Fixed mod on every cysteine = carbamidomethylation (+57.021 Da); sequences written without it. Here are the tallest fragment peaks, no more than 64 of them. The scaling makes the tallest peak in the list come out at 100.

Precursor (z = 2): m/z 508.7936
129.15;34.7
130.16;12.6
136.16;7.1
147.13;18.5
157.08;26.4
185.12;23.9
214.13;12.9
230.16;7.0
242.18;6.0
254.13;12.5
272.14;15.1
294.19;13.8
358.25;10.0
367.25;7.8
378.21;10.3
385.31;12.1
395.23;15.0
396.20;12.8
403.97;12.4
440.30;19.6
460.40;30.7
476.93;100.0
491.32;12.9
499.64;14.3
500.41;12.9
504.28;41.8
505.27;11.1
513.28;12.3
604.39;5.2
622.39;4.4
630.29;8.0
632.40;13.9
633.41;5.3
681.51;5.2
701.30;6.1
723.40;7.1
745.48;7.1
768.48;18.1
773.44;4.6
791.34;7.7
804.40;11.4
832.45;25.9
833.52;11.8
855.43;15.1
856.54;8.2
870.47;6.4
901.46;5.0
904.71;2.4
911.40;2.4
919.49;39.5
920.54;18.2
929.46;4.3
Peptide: PSSLKPIM[Oxidation]K [99%]
Mods: oxidation on M8
Theoretical neutral mass: 1015.5736 Da
Cleavages seen: 7 of 8
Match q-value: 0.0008
Cleavage: one end was not made by the enzyme
Order taken from the database: P6-I7
Identified fragments: 129.15 is y1-H2O, 147.13 is y1, 157.08 is a2, 185.12 is b2, 254.13 is b3-H2O, 272.14 is b3, 294.19 is y2, 367.25 is b4-H2O, 385.31 is b4, 460.40 is y8^2+, 499.64 is p-H2O^2+, 504.28 is y4, 505.27 is y4 isotope, 513.28 is b5, 632.40 is y5, 633.41 is y5 isotope, 723.40 is b7, 745.48 is y6, 832.45 is y7, 833.52 is y7 isotope, 870.47 is b8, 901.46 is y8-H2O, 919.49 is y8, 920.54 is y8 isotope

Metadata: In terms of species, the sample is from Danio rerio. Experimental condition: material: extracellular vesicles. Digestion was done with trypsin. Acquired on LTQ Orbitrap with HCD. Expect fragment mass errors of up to 0.5 m/z.